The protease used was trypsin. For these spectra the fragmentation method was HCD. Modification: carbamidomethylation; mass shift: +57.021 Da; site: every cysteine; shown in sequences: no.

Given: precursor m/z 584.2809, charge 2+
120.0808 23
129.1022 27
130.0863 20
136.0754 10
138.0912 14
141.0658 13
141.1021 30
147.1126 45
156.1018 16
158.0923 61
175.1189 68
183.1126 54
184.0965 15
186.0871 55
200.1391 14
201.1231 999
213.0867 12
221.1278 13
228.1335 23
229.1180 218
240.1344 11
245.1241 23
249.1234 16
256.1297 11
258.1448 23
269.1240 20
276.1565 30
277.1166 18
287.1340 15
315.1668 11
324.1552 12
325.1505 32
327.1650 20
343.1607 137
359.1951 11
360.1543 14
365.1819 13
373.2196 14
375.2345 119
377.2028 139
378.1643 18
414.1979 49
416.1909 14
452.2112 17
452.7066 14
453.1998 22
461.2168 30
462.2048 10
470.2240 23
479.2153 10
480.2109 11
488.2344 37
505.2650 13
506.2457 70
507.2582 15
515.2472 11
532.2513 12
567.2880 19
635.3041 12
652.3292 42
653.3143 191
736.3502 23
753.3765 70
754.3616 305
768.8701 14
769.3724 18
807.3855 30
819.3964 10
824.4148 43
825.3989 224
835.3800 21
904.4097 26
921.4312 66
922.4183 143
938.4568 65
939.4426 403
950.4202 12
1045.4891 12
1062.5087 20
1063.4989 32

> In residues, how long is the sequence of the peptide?
Peptide length = 10 residues.

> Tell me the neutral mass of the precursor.
1166.547 Da. Working: subtract the proton mass 1.00728 from the m/z, then multiply by 2.

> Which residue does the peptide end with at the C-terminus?
The residue is lysine (K).

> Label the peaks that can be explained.
147.1126 = y1 +K, 276.1565 = y2 +E, 377.2028 = y3 +T, 506.2457 = y4 +Q(deam), 653.3143 = y5 +F, 754.3616 = y6 +T, 825.3989 = y7 +A, 939.4426 = y8 +N, 470.2240 = y8^2, 229.1180 = b2 +DL, 343.1607 = b3 +N, 414.1979 = b4 +A, 515.2472 = b5 +T, 129.1022 = y1-18, 130.0863 = y1-17, 258.1448 = y2-18, 359.1951 = y3-18, 488.2344 = y4-18, 635.3041 = y5-18, 736.3502 = y6-18, 807.3855 = y7-18, 921.4312 = y8-18, 922.4183 = y8-17, 461.2168 = y8-18^2, 325.1505 = b3-18, 201.1231 = a2, 315.1668 = a3, 158.0923 = int NA-28, 186.0871 = int NA, 200.1391 = int LN-28, 221.1278 = int TF-28, 228.1335 = int LN, 249.1234 = int TF, 269.1240 = int NAT-18, 277.1166 = int FQ(deam), 287.1340 = int NAT, 360.1543 = int TFQ(deam)-18, 378.1643 = int TFQ(deam), 479.2153 = int TFQ(deam)T, 120.0808 = imm F

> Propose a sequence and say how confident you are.
#1 DLNATFQ(deam)TEK (confidence 99%)

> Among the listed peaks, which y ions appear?
y1, y2, y3, y4, y5, y6, y7 and y8.